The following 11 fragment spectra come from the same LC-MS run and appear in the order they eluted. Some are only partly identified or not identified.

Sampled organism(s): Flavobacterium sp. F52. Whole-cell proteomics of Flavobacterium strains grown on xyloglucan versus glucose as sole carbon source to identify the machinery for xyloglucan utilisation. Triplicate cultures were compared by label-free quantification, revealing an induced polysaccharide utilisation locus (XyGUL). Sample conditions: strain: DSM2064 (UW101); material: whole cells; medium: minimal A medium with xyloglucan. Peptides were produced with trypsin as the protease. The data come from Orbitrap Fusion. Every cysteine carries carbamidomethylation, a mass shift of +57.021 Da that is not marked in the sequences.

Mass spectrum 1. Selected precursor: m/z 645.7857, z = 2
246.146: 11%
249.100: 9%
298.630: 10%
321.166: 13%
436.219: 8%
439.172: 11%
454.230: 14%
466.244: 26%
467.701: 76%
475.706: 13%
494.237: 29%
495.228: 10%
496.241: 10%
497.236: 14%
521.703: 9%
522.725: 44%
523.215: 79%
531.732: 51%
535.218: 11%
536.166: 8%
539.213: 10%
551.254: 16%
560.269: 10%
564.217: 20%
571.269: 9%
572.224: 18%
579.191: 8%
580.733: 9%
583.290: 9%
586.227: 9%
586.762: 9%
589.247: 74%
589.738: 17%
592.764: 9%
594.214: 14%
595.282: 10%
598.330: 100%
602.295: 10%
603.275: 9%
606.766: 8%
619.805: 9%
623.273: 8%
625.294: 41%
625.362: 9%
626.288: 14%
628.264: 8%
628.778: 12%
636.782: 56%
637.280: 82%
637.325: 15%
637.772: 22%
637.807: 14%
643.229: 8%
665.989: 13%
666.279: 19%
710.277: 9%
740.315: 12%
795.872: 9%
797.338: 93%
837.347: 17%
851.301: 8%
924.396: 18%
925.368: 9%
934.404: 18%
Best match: unassigned

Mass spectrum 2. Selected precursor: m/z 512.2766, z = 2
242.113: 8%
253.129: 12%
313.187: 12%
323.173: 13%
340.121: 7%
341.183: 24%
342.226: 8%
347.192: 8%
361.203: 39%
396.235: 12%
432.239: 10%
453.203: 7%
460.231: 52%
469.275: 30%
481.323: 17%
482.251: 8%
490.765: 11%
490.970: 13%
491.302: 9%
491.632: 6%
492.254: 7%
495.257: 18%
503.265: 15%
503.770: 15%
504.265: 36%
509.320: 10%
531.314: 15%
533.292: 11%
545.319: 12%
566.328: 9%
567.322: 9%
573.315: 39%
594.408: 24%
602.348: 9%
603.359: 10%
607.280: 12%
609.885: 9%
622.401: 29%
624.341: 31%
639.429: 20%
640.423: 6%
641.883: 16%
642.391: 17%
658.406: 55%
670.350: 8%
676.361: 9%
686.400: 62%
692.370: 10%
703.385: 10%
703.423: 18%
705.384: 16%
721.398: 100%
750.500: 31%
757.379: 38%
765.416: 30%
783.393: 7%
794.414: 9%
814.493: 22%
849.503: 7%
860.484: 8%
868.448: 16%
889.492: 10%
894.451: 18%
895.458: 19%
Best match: FTVIGVMEK
Probability correct: 30%
Alternative assignments: KEYAALEAK as its M+1 isotope, 15%
What each peak is (first sequence): 676.361 = y(6), 503.770 = p-17(2+)
Probably co-isolated: RYTASLTGR (2+, m/z 512.78): 492.254 = b(4), 692.370 = b(6), 705.384 = y(7), 868.448 = y(8)

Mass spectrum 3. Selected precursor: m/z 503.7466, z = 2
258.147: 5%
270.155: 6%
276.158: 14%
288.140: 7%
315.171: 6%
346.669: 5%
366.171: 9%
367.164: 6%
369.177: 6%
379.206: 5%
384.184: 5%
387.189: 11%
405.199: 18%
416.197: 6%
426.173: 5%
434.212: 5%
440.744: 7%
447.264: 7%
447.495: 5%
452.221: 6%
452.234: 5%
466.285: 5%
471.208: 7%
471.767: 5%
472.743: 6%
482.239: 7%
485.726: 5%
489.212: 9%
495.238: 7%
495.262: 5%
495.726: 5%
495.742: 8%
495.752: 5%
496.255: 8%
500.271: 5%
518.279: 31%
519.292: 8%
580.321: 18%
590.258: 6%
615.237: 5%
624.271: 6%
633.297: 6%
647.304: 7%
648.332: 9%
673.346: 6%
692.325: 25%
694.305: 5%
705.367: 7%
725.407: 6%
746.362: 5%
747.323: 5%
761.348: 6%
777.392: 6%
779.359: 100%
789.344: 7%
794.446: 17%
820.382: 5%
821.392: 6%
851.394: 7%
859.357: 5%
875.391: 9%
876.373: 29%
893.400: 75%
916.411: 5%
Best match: LNTCLEEK
Probability correct: 90%
Calculated mass: 1005.4801 Da
Precursor mass error: -1.4 ppm
Intensity explained: 50%
Bonds covered: 5 of 7
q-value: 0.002
Residues whose order the peaks leave open: T3-C4, E7-K8
What each peak is: 276.158 = y(2), 405.199 = y(3), 518.279 = y(4), 779.359 = y(6), 893.400 = y(7), 489.212 = b(4), 258.147 = y(2)-18, 387.189 = y(3)-18, 500.271 = y(4)-18, 761.348 = y(6)-18, 875.391 = y(7)-18, 876.373 = y(7)-17, 471.208 = b(4)-18, 495.238 = p-17(2+), 495.742 = p-17(2+) 13C

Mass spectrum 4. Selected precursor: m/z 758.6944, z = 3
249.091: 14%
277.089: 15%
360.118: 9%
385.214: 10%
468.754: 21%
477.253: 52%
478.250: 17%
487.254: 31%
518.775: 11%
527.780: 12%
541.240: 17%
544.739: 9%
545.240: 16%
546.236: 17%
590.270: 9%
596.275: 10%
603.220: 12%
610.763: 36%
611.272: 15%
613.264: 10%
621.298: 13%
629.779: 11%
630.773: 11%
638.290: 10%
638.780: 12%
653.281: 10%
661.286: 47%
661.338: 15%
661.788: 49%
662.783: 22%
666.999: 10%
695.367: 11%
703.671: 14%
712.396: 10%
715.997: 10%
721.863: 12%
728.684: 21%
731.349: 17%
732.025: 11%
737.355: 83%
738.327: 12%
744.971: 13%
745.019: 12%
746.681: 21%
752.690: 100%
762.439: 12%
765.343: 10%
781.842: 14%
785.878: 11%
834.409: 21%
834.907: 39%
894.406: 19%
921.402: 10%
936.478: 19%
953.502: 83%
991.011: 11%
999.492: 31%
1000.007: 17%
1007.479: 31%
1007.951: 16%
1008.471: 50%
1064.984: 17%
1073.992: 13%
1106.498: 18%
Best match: M[+15.9949]ETTKPESWNTPSGPKPENK
Probability correct: 99%
Calculated mass: 2273.0634 Da
Precursor mass error: -0.9 ppm
Intensity explained: 54%
Bonds covered: 10 of 19
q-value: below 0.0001
Residues whose order the peaks leave open: M1-E2, T3-K5, E7-W9, P12-S13, P15-K16, P17-E18, N19-K20
What each peak is: 487.254 = y(4), 712.396 = y(6), 385.214 = y(7)(2+), 953.502 = y(9), 477.253 = y(9)(2+), 527.780 = y(10)(2+), 785.878 = y(14)(2+), 834.409 = y(15)(2+), 999.492 = y(18)(2+), 277.089 = b(2), 1106.498 = b(9), 610.763 = b(10)(2+), 661.286 = b(11)(2+), 781.842 = b(14)(2+), 894.406 = b(16)(2+), 1007.479 = b(18)(2+), 695.367 = y(6)-17, 936.478 = y(9)-17, 518.775 = y(10)-18(2+), 360.118 = b(3)-18, 544.739 = b(9)-18(2+), 545.240 = b(9)-17(2+), 249.091 = a(2), 752.690 = p-18(3+), 661.788 = b(11)(2+) 13C, 834.907 = y(15)(2+) 13C

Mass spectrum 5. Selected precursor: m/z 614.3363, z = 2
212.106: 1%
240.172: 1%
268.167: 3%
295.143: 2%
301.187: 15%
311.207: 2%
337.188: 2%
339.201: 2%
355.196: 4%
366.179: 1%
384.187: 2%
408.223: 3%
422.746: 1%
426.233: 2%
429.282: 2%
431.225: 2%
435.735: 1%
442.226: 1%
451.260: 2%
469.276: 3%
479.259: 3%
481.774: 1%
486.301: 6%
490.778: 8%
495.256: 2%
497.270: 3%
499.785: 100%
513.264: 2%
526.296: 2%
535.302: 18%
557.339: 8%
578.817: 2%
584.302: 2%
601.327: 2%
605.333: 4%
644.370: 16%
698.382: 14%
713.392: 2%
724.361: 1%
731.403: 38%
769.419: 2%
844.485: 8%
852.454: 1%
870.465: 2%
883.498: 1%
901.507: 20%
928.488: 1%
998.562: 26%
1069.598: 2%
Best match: TPVNTAQDLLR
Probability correct: 25%
What each peak is: 644.370 = y(5), 513.264 = b(5), 584.302 = b(6), 698.382 = y(6)-17, 495.256 = b(5)-18, 605.333 = p-18(2+)

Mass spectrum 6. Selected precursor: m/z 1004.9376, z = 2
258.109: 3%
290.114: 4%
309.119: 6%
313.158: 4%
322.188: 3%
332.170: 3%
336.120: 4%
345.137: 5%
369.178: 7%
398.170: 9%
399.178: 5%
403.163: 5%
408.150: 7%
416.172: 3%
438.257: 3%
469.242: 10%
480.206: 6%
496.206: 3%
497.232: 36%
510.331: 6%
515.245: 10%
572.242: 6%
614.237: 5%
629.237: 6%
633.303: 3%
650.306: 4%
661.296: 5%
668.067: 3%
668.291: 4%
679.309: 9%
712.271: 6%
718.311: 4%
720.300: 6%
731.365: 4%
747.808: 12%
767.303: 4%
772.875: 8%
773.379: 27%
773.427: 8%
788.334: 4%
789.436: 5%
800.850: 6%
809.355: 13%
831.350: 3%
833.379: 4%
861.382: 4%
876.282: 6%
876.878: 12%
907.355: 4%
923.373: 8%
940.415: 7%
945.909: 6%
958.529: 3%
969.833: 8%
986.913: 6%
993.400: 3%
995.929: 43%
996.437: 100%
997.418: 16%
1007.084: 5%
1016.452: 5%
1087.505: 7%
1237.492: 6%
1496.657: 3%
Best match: EQSAVYEDAQDGYDYKK
Probability correct: 99%
Calculated mass: 2007.8698 Da
Precursor mass error: -4.5 ppm
Intensity explained: 51%
Bonds covered: 8 of 16
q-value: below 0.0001
Residues whose order the peaks leave open: Y6-D8, Q10-D11, G12-K17
What each peak is: 773.379 = y(6), 1016.452 = y(8), 1087.505 = y(9), 747.808 = y(12)(2+), 940.415 = y(16)(2+), 258.109 = b(2), 345.137 = b(3), 416.172 = b(4), 515.245 = b(5), 993.400 = b(9), 788.334 = y(13)-18(2+), 398.170 = b(4)-18, 497.232 = b(5)-18, 923.373 = b(16)-17(2+), 995.929 = p-18(2+), 996.437 = p-17(2+)

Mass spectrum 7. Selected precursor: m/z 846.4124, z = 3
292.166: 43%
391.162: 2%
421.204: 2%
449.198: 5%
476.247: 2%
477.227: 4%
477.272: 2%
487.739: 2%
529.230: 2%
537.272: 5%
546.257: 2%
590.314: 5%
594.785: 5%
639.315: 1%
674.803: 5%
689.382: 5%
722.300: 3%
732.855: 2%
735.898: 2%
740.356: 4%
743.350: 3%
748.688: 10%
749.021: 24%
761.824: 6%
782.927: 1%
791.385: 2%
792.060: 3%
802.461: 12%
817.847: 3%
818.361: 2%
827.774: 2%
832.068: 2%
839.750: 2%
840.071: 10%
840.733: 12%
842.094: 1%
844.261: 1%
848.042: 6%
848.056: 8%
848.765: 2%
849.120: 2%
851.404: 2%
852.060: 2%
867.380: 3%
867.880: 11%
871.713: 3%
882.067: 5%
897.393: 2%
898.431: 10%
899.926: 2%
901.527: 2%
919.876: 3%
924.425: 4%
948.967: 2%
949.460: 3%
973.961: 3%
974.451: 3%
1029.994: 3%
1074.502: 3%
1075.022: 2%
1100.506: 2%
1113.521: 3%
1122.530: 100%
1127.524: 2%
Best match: unknown
Several fragments fit a peptide of similar m/z: YKPSYTPHVDCGDNVIVINSEK (3+, m/z 845.74): 292.166 = b(2), 476.247 = b(4), 477.227 = y(4), 590.314 = y(5), 639.315 = b(5), 689.382 = y(6), 740.356 = b(6), 802.461 = y(7)

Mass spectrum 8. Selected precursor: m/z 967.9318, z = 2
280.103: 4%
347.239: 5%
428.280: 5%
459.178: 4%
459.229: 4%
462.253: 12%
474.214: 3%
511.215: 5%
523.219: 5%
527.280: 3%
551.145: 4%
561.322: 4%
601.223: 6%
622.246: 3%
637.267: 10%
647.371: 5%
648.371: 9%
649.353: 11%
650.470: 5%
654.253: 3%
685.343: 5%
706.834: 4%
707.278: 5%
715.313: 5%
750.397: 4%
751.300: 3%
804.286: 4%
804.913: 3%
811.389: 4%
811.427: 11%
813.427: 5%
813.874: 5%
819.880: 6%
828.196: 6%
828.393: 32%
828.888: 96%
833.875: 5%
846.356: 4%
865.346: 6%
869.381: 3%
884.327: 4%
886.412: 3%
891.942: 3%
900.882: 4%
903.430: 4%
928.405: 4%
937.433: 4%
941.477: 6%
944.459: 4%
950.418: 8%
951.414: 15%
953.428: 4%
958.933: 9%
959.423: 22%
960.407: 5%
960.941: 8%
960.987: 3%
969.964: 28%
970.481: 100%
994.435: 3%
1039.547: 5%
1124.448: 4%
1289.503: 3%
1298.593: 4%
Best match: unknown
Several fragments fit a peptide of similar m/z: YDPFNNNQMYSVNSIK (2+, m/z 967.44): 523.219 = b(4), 647.371 = y(6), 751.300 = b(6), 865.346 = b(7), 941.477 = y(8), 1124.448 = b(9)

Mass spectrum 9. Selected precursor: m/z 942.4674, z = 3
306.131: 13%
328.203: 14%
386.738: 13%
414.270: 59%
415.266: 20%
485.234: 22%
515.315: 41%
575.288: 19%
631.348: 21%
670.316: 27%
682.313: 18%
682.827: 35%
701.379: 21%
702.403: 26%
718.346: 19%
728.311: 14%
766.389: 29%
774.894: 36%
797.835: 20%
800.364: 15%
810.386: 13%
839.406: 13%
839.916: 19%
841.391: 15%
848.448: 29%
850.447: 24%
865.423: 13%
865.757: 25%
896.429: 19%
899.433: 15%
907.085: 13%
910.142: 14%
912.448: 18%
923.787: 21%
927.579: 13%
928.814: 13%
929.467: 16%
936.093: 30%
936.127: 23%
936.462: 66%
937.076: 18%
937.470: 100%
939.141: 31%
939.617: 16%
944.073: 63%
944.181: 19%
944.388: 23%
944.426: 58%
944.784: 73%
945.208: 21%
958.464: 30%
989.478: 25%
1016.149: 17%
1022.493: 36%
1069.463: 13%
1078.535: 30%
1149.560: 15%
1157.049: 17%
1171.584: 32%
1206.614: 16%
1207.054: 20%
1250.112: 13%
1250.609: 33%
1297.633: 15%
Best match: no reliable match
Several fragments fit a peptide of similar m/z: GPTASAGQLGATHSQALENWFANTPGLK (3+, m/z 942.13): 414.270 = y(4), 485.234 = b(6), 515.315 = y(5), 670.316 = b(8), 1149.560 = b(13)

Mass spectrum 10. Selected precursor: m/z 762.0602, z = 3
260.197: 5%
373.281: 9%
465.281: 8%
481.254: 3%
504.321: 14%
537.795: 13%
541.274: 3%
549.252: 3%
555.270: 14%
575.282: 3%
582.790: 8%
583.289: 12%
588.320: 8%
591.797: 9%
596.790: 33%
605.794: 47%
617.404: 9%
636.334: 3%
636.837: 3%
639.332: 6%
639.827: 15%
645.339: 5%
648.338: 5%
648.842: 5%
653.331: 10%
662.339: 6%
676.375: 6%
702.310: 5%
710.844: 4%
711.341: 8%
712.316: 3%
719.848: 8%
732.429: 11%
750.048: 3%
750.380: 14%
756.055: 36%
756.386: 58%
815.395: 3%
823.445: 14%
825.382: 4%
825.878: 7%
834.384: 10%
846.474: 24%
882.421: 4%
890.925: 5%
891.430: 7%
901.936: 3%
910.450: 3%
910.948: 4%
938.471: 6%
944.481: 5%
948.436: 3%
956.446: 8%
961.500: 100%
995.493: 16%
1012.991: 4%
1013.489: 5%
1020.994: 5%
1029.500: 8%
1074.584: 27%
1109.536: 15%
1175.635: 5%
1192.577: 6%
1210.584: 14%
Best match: IITHPNFNGNTLDNDIMLIK as its M+1 isotope
Probability correct: 90%
Calculated mass: 2282.1729 Da
Intensity explained: 60%
Bonds covered: 13 of 19
Residues whose order the peaks leave open: I1-H4, P5-N6, N8-G9, I19-K20
What each peak is: 260.197 = y(2), 373.281 = y(3), 504.321 = y(4), 617.404 = y(5), 732.429 = y(6), 846.474 = y(7), 961.500 = y(8), 481.254 = y(8)(2+), 1074.584 = y(9), 537.795 = y(9)(2+), 1175.635 = y(10), 588.320 = y(10)(2+), 645.339 = y(11)(2+), 465.281 = b(4), 676.375 = b(6), 823.445 = b(7), 944.481 = y(8)-17, 636.334 = y(11)-18(2+), 1192.577 = b(11)-17, 596.790 = b(11)-17(2+), 653.331 = b(12)-17(2+), 710.844 = b(13)-17(2+), 825.382 = b(15)-17(2+), 756.055 = p-17(3+), 636.837 = y(11)-18(2+) 13C, 711.341 = b(13)-17(2+) 13C, 756.386 = p-17(3+) 13C, 825.878 = b(15)-17(2+) 13C

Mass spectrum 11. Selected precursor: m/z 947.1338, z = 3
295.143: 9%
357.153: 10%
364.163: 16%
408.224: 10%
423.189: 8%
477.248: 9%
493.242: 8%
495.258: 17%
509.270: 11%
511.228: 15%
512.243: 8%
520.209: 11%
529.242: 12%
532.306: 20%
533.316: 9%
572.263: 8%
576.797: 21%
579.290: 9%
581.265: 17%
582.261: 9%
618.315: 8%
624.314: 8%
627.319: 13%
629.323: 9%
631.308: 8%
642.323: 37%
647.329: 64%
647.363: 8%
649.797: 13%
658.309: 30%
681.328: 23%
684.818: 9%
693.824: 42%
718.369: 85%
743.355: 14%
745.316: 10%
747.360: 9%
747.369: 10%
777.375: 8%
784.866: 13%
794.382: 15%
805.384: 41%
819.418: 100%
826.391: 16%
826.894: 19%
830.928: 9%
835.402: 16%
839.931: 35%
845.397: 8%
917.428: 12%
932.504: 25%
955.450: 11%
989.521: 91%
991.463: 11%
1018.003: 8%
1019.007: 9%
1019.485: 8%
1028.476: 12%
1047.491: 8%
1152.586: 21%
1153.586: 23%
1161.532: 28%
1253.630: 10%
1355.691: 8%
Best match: unassigned